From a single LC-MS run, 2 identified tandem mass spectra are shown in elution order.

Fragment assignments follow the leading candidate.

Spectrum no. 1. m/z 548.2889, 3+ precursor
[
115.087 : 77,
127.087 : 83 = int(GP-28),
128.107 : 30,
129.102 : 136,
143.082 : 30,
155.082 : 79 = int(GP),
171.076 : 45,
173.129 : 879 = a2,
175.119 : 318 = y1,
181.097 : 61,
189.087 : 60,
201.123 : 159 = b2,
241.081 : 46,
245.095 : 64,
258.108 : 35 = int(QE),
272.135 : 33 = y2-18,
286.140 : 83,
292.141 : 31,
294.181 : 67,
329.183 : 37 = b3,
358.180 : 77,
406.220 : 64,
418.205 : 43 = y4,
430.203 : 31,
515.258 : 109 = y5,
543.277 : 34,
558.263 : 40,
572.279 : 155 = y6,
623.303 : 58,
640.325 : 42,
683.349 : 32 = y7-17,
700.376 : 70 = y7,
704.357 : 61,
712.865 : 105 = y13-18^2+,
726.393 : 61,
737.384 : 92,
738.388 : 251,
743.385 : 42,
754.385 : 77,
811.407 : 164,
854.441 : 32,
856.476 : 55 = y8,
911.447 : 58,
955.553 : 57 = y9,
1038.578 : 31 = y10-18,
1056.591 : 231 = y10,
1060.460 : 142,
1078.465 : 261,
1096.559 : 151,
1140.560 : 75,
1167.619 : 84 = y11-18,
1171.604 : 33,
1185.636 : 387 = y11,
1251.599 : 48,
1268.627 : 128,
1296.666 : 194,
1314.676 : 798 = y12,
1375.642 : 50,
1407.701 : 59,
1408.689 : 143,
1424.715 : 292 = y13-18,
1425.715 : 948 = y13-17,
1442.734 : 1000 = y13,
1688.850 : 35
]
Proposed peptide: SLQEETVRKGPAGDR, 99%
Calculated monoisotopic mass: 1641.8434 Da | Mass error: +0.9 ppm | Cleavages seen: 11 of 14 | Protein's organism: Homo sapiens | Residues the ladder does not order: S1-L2, A12-D14

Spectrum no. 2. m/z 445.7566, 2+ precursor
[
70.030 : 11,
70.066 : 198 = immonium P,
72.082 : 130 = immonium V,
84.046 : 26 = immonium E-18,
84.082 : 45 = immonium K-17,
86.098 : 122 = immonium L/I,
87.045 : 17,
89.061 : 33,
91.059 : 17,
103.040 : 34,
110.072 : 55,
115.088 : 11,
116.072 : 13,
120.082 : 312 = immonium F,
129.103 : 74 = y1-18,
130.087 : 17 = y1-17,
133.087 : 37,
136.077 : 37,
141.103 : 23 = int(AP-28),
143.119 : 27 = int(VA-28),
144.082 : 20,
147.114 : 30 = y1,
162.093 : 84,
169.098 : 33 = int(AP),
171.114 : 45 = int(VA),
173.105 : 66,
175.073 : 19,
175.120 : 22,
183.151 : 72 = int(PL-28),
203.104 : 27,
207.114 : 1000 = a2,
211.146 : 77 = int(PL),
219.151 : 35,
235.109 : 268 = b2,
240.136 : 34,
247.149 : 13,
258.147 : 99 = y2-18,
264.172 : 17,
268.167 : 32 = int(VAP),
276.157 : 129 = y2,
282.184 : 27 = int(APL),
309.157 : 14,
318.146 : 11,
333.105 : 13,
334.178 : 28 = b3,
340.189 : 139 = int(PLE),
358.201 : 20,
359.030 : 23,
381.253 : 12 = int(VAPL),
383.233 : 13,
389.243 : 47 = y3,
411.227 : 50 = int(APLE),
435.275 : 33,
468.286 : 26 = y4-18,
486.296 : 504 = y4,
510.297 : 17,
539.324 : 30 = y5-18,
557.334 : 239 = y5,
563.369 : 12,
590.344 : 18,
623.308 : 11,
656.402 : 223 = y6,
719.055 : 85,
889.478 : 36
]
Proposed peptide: SFVAPLEK, 90%
Calculated monoisotopic mass: 889.4909 Da | Mass error: +8.7 ppm | Cleavages seen: 6 of 7 | Protein's organism: Homo sapiens | Residues the ladder does not order: S1-F2

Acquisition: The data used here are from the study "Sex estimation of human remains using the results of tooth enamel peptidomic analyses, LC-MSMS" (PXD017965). Sample: Homo sapiens. Enamel etched with 1.5 M HCl (three 4-min or one 10-min incubation), dried, desalted on SDB-XC StageTips; nanoLC on 50 cm C18 column, Q Exactive Plus, data-dependent HCD MS/MS. The spectra come from peptides that were not subjected to protease digestion.